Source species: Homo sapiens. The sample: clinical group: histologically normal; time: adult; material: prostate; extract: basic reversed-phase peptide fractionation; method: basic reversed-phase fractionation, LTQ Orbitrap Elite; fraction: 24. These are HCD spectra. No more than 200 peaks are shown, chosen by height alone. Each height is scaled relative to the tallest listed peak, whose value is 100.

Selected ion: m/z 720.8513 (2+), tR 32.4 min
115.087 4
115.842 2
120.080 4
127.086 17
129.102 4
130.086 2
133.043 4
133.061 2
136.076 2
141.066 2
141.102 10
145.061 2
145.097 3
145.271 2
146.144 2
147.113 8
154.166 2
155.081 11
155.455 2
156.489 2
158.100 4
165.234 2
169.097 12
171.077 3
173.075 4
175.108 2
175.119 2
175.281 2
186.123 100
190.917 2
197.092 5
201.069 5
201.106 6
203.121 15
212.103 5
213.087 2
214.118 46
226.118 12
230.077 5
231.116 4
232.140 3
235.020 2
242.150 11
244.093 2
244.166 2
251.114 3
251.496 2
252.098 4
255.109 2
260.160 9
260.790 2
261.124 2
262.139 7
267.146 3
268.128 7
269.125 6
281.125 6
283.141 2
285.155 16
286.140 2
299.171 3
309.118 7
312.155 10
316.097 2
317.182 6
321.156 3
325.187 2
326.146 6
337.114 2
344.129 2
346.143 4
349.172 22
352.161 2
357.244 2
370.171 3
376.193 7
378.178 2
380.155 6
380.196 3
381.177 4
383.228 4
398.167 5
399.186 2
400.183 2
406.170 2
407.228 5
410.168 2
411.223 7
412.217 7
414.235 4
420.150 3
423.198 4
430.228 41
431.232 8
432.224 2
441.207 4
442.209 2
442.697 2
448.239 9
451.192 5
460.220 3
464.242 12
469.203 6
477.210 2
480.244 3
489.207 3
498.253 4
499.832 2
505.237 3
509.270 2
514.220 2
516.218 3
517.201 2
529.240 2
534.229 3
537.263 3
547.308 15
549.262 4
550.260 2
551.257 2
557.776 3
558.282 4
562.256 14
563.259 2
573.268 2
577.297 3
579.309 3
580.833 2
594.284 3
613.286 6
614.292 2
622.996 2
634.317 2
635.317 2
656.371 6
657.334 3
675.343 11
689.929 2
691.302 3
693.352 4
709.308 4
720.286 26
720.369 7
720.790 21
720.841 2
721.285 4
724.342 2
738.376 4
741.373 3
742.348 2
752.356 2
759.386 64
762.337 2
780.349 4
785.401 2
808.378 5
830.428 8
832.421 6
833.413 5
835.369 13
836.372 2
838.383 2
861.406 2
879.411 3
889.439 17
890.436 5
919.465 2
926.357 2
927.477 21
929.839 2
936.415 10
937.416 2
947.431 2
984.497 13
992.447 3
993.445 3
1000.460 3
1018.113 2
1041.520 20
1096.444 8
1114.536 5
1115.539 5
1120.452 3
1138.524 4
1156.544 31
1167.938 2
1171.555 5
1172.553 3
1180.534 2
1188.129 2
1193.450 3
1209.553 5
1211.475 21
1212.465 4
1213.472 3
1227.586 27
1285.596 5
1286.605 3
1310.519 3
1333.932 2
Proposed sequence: NVAN[Deamidated]GGPAPDVVSDK
Certainty: 99%
Other contenders: nothing close
Precursor mass error: -0.8 ppm; Matched intensity: 51%; Bond coverage: 12 of 14; From protein: Phosphoglucomutase-like protein 5 (PGM5, Q15124); Protein positions: 137-151; Precursor neutral mass: 1439.688 Da; Order not shown by the fragments: N1-V2, P9-D10
Labelled peaks:
  127.086 GP-CO internal
  129.102 y1-H2O
  130.086 y1-NH3
  141.102 PA-CO internal
  147.113 y1
  155.081 GP internal
  169.097 PA internal
  186.123 a2
  197.092 b2-NH3
  212.103 GGP internal
  213.087 PD internal
  214.118 b2
  226.118 GPA internal
  230.077 N[Deamidated]GG internal
  244.093 AN[Deamidated]G internal
  262.139 y2
  267.146 b3-H2O
  268.128 b3-NH3
  283.141 GGPA internal
  285.155 b3
  286.140 VAN[Deamidated] internal
  312.155 PDV internal
  349.172 y3
  380.196 y7(2+)
  381.177 PAPD internal
  400.183 b4
  411.223 PDVV internal
  430.228 y4-H2O
  431.232 y4-H2O 13C
  448.239 y4
  464.242 y9(2+)
  480.244 PAPDV internal
  498.253 PDVVS internal
  514.220 b6
  547.308 y5
  579.309 PAPDVV internal
  613.286 PDVVSD internal
  614.292 PDVVSD internal 13C
  741.373 y7-H2O
  759.386 y7
  762.337 b9-NH3
  830.428 y8
  927.477 y9
  984.497 y10
  1041.520 y11
  1156.544 y12
  1227.586 y13